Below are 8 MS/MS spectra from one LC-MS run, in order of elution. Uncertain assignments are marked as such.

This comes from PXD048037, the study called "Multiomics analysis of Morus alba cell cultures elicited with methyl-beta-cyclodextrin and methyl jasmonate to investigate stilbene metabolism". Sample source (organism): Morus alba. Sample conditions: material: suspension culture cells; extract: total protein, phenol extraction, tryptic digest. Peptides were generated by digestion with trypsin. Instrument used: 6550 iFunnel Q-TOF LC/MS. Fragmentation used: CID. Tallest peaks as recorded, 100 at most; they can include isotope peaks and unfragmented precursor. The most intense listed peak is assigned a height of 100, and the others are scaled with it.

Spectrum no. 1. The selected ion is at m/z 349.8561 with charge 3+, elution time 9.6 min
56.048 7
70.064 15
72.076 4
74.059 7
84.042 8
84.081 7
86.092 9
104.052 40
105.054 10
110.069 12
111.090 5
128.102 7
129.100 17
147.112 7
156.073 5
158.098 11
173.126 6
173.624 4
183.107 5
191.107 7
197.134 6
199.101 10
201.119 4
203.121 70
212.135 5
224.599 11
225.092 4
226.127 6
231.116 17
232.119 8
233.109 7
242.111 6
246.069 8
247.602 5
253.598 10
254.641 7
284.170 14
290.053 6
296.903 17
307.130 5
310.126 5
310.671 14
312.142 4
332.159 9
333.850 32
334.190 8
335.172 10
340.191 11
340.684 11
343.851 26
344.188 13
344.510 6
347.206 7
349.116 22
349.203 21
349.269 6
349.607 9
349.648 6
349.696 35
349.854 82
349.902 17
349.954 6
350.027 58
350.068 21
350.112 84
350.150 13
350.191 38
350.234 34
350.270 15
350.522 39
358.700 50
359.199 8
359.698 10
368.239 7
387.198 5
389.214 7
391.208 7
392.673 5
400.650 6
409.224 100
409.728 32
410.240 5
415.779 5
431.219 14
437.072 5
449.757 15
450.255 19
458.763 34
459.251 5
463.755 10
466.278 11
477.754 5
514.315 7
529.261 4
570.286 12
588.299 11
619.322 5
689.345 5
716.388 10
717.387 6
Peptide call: MVTPGSEAKK
Confidence in the match: fairly confident, 85%
Bonds covered: 5 of 9
Observed mass: 1046.546 Da
Residues the ladder does not order: P4-E7, A8-K9
Peak labels:
70.06 imm P
74.06 y1^2
84.08 imm K-NH3
104.05 imm M
105.05 imm M isotope
147.11 y1
173.62 y3^2
203.12 a2
231.12 b2
242.11 internal-PGS
332.16 b3
343.85 p-H2O^3
344.19 p-H2O^3 isotope
349.85 p^3
358.70 y7^2
359.20 y7^2 isotope
409.22 y8^2
409.73 y8^2 isotope
449.76 y9-H2O^2
458.76 y9^2
570.29 internal-PGSEAK
716.39 y7
717.39 y7 isotope

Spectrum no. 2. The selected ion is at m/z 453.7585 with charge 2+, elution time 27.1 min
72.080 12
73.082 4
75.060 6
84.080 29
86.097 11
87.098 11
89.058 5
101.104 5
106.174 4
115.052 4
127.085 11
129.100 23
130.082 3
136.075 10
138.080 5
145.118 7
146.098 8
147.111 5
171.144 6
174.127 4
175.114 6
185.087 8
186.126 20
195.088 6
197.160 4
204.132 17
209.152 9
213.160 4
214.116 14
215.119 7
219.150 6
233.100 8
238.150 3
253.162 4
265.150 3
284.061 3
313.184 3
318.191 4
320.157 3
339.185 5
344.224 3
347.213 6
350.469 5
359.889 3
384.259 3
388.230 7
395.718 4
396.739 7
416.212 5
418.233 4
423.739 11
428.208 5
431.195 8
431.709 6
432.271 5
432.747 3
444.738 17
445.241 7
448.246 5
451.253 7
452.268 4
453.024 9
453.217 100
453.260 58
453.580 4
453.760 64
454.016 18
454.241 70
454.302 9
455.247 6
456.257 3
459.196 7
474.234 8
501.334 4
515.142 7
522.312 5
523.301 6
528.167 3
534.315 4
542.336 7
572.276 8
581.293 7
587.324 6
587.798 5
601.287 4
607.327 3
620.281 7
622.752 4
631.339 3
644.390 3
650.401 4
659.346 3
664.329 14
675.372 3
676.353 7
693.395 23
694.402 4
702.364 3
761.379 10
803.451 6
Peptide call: unassigned
Observed mass: 905.502 Da

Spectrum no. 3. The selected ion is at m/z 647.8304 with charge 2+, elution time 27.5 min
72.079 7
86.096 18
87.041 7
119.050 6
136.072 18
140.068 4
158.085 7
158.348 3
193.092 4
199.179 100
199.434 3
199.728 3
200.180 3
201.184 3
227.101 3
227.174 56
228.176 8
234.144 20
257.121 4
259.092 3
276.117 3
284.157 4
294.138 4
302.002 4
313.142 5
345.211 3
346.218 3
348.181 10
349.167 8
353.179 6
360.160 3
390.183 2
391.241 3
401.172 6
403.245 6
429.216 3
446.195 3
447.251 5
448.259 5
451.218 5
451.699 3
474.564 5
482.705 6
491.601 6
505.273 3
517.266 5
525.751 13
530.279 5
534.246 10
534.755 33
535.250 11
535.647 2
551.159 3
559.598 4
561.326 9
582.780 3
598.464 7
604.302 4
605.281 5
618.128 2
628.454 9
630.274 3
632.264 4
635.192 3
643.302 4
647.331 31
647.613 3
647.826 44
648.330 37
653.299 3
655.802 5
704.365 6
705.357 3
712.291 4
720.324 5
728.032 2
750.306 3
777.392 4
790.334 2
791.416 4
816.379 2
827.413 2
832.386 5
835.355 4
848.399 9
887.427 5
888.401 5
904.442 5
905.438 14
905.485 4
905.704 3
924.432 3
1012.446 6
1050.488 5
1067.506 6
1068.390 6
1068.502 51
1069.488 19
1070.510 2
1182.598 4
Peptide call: IIYGGSVNAAN(+0.98)SK
Confidence in the match: tentative, 60%
Next best: IIYGGSVN(+0.98)AANSK - doubtful, 30%
These differ only in where the modification sits.
Observed mass: 1293.646 Da
Peak labels (best match):
72.08 imm V
86.10 imm L/I
199.18 a2
200.18 a2 isotope
227.17 b2
228.18 b2 isotope
234.14 y2
257.12 internal-NAA
294.14 y6-H2O^2
349.17 y3
447.25 b4
525.75 y11-H2O^2
534.76 y11^2
582.78 y12-NH3^2
605.28 y6
704.37 y7
848.40 y9
887.43 y10-H2O
888.40 y10-NH3
905.44 y10
1050.49 y11-H2O
1068.50 y11

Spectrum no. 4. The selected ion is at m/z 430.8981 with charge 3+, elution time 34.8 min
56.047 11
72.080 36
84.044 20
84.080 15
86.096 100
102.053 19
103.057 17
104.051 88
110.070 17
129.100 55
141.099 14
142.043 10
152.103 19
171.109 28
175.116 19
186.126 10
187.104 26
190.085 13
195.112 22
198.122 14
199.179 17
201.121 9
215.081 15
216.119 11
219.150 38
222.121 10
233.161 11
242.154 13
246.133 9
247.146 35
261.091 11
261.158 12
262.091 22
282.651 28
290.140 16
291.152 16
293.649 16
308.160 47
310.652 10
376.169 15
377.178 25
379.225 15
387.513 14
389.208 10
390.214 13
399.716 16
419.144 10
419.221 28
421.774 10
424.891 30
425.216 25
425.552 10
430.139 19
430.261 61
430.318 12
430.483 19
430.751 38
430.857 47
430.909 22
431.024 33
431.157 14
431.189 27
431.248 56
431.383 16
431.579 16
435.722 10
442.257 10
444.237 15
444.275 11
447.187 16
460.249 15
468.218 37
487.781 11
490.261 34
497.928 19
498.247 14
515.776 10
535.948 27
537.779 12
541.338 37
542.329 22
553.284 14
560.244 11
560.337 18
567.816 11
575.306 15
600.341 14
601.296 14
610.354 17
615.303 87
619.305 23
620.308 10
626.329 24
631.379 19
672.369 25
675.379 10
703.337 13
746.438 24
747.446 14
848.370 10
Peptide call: KVAE(+14.02)VMETVDR
Confidence in the match: tentative, 40%
Observed mass: 1289.672 Da
Peak labels:
72.08 imm V
84.04 imm E-H2O
84.08 imm K-NH3
102.05 imm E
104.05 imm M
141.10 b3-H2O^2
175.12 y1
195.11 y3^2
290.14 y2
389.21 y3
424.89 p-H2O^3
425.22 y7^2
442.26 b4
490.26 y4
541.34 b5
601.30 y5-H2O
619.31 y5
620.31 y5 isotope
672.37 b6

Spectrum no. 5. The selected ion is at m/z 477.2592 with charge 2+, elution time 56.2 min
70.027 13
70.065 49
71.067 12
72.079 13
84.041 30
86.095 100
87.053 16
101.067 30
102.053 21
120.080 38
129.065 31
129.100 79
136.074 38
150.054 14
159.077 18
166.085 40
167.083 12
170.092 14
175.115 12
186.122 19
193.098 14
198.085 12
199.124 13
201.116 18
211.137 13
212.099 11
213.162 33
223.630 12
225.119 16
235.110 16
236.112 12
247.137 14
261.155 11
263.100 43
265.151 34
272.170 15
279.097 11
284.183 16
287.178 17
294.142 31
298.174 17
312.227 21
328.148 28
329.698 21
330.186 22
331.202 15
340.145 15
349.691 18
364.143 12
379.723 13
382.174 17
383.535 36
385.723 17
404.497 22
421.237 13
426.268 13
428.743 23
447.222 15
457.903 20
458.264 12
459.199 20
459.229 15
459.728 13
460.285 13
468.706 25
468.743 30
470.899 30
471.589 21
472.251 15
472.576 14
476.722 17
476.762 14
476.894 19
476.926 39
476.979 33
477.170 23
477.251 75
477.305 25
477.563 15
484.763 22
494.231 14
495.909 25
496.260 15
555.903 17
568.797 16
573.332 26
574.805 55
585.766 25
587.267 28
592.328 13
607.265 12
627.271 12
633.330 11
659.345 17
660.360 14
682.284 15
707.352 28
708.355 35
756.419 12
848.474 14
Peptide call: unknown
Observed mass: 952.504 Da

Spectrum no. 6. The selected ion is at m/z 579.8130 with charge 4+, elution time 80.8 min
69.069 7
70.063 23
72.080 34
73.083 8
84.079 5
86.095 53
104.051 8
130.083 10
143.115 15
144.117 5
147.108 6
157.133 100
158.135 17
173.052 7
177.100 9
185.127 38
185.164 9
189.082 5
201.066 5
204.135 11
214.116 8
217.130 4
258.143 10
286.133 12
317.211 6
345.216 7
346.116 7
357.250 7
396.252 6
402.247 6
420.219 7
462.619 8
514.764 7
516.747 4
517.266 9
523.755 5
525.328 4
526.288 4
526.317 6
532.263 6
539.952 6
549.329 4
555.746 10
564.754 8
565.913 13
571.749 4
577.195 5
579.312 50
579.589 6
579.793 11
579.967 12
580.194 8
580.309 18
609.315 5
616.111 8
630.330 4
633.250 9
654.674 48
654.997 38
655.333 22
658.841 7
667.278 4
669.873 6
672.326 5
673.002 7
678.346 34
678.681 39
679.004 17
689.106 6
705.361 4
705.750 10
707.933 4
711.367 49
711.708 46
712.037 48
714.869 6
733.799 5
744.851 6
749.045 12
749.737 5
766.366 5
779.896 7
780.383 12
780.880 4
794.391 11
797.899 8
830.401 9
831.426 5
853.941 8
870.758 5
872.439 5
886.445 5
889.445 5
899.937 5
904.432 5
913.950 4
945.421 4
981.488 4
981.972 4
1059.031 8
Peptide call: no confident match
Observed mass: 2315.223 Da

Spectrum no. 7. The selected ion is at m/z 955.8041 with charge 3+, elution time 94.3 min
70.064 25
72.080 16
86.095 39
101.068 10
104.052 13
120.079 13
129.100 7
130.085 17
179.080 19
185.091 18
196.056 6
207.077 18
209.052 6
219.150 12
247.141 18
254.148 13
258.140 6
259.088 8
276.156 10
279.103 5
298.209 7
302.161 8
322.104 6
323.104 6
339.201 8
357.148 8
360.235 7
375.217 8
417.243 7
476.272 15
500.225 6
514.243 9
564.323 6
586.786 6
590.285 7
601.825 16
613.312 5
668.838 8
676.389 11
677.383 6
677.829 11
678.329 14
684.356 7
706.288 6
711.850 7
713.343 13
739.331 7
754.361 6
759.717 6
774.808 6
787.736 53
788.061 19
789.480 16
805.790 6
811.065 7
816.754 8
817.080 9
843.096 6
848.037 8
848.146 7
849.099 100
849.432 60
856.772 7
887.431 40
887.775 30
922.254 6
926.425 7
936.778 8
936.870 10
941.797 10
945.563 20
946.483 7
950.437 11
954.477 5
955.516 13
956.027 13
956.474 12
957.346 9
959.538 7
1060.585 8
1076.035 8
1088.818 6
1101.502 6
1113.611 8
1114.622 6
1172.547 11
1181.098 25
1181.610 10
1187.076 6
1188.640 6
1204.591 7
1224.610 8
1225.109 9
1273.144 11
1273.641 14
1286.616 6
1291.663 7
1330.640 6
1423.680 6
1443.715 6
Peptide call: FVLPENANTDAISAMCQDGVLTVTVEK
Confidence in the match: confident, 99%
Bonds covered: 14 of 26
Observed mass: 2864.390 Da
Residues the ladder does not order: F1-V2, P4-D10, I12-A14, G19-V20, T22-V23, E26-K27
Peak labels:
70.06 imm P
72.08 imm V
86.10 imm L/I
104.05 imm M
120.08 imm F
130.09 y1-NH3
219.15 a2
247.14 b2
258.14 y2-H2O
276.16 y2
360.24 b3
375.22 y3
476.27 y4
676.39 y6
711.85 y13^2
789.48 y7
945.56 y9
1060.59 y10
1101.50 b10
1172.55 b11
1188.64 y11
1291.66 y12
1443.72 b14

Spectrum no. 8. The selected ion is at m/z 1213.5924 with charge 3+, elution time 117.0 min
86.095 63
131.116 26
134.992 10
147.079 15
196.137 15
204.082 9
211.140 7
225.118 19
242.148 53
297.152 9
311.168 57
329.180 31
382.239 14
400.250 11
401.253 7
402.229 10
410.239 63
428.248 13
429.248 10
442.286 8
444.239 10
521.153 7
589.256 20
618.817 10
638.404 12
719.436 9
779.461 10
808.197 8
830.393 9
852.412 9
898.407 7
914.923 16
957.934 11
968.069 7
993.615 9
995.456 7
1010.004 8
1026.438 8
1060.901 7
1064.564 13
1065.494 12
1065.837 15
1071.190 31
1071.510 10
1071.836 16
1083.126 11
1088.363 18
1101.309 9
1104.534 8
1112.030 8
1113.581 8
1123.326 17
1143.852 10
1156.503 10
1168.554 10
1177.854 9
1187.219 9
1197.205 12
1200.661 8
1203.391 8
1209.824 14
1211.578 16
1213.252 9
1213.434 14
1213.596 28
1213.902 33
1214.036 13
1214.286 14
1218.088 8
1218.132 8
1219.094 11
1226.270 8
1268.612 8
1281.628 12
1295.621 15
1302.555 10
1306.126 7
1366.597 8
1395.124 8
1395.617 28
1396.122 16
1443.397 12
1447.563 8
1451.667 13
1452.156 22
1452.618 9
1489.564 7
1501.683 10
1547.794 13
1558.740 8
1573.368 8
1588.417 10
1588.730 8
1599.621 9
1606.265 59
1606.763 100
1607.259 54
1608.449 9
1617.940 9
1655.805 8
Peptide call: IQSVPLVIGQFMEMVDQNNGIVGSTTGSNYYVR + a sodium ion in place of a proton (+21.982 Da) (site open)
Confidence in the match: doubtful, 35%
Observed mass: 3637.755 Da
Peak labels:
86.10 imm L/I
242.15 b2
311.17 b3-H2O
329.18 b3
400.25 a4
410.24 b4-H2O
428.25 b4
719.44 b7-H2O
1302.56 y23^2
1366.60 y24^2
1395.12 y25^2
1451.67 y26^2
1452.16 y26^2 isotope
1606.27 y29^2
1606.76 y29^2 isotope
1607.26 y29^2 2nd isotope
1655.81 y30^2